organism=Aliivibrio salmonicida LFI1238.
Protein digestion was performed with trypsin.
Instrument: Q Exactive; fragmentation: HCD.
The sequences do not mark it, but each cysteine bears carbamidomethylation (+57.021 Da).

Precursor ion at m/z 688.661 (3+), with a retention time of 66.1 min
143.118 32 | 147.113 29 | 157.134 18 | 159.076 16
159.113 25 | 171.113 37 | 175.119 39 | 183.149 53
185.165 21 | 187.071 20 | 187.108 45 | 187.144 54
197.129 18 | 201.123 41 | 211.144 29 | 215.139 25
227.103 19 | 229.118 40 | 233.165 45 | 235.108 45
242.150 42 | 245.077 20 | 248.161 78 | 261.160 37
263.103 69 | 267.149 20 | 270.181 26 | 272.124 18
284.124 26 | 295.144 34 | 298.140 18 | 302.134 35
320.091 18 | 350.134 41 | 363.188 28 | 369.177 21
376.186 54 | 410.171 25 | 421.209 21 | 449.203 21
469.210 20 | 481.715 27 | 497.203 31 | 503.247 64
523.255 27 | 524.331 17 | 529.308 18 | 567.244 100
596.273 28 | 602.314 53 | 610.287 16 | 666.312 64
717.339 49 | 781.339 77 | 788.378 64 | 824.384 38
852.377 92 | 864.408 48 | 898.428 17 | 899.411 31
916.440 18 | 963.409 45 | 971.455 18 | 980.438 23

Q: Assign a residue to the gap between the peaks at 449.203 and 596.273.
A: The gap equals 147.070 and corresponds to phenylalanine (F), which has a residue mass of 147.068.

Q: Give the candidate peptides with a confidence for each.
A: VSDFFLDFLQADVGM[Oxidation]DTK (0.99)

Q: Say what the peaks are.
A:
ion	m/z
y1	147.11
a2	159.11
b2	187.11
y2	248.16
int(DVG)	272.12
y5++	284.12
b3	302.13
int(GM[Oxidation]D)	320.09
int(SDF)	350.13
y3	363.19
int(FLD)	376.19
int(DFF)	410.17
a4	421.21
b4	449.20
y9-H2O++	481.72
int(SDFF)	497.20
y5-CH4SO	503.25
int(DFFL)	523.26
y5	567.24
b5	596.27
y6-CH4SO	602.31
y6	666.31
y7-CH4SO	717.34
y7	781.34
y8-CH4SO	788.38
b7	824.38
y8	852.38
y9-CH4SO	916.44
y9-NH3	963.41
b8	971.46
y9	980.44

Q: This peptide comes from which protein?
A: Nucleoid-associated protein VSAL_I1059 (VSAL_I1059, B6EIV0), residues 179 to 196.

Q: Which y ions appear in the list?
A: y1, y2, y3, y5, y6, y7, y8 and y9.

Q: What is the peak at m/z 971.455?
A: You are looking at b8 at m/z 971.455, which corresponds to the first 8 residues (VSDFFLDF), charge 1+.